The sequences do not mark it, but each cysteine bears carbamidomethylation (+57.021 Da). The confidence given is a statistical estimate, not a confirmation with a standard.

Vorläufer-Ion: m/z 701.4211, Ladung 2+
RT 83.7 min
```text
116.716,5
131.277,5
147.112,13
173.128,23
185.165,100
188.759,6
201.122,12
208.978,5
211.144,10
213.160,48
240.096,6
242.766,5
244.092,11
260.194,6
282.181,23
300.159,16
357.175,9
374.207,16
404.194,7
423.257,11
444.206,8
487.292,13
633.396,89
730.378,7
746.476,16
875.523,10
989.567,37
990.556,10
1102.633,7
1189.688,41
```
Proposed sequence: IVSLNEIPLYLK - 99%
Modified residues: none | Chemical formula: C67H112N14O18 | Monoisotopic mass: 1400.8279 Da | Precursor mass error: -0.2 ppm | Intensity explained: 87% | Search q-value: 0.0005 | Protein: Exodeoxyribonuclease 1 (EXO1, P39875) | Location: 293-304 | Species: Saccharomyces cerevisiae | Residues whose order the peaks leave open: I1-V2, P8-L9
Annotated peaks: 147.112 (y1) | 260.194 (y2) | 423.257 (y3) | 633.396 (y5) | 746.476 (y6) | 875.523 (y7) | 989.567 (y8) | 1102.633 (y9) | 1189.688 (y10) | 213.160 (b2) | 282.181 (b3-H2O) | 185.165 (a2) | 173.128 (internal-SL-CO) | 201.122 (internal-SL) | 211.144 (internal-IP) | 244.092 (internal-NE) | 357.175 (internal-LNE) | 374.207 (internal-PLY) | 444.206 (internal-SLNE) | 487.292 (internal-IPLY)

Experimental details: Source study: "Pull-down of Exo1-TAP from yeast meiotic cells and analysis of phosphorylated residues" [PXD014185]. Biological source: Saccharomyces cerevisiae. The sample: strain: VBD2070; material: meiotic cells; genotype: ndt80 deletion, Exo1-TAP, inducible CDC5; treatment: CDC5 induction; time: 8 h 15 min in meiosis (1 h 15 min after CDC5 induction); medium: sporulation medium; extract: Exo1-TAP pull-down, excised gel band. For digestion, trypsin was used. Spectra from Q Exactive HF-X, fragmentation method HCD.